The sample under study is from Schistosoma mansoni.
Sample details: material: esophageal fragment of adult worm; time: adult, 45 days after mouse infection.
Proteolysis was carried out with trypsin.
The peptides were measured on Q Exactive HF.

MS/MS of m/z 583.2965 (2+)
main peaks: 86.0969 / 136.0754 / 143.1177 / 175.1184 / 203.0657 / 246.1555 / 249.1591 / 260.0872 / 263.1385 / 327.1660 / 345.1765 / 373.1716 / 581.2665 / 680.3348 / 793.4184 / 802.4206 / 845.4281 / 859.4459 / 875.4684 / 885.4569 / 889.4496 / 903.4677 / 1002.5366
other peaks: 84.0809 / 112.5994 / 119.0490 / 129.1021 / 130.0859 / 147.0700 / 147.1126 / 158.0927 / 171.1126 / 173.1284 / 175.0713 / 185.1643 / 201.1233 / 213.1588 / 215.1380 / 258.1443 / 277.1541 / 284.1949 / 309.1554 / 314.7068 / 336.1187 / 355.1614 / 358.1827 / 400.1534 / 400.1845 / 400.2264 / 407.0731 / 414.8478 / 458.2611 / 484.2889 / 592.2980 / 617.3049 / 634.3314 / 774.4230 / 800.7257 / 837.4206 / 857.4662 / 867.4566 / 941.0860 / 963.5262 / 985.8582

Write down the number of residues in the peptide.
Peptide length = 11 residues.

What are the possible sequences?
SDGIIVGYDAR
Confidence in the match: very strong

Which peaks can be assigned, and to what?
imm L/I (86.0969) | imm Y (136.0754) | int GI-CO (143.1177) | y1-NH3 (158.0927) | int GI (171.1126) | a2 (175.0713) | y1 (175.1184) | int IV-CO (185.1643) | b2 (203.0657) | int IV (213.1588) | y2 (246.1555) | b3 (260.0872) | int GII (284.1949) | int GYD (336.1187) | a4 (345.1765) | b4-H2O (355.1614) | b4 (373.1716) | y5 (581.2665) | y6 (680.3348) | y7 (793.4184) | y9 (963.5262)
Likely co-fragmented peptide: YLSNRPATPF (2+, m/z 583.30): y2 (263.1385) | b2 (277.1541) | b5 (634.3314) | b7 (802.4206) | y8 (889.4496) | b8 (903.4677) | y9 (1002.5366)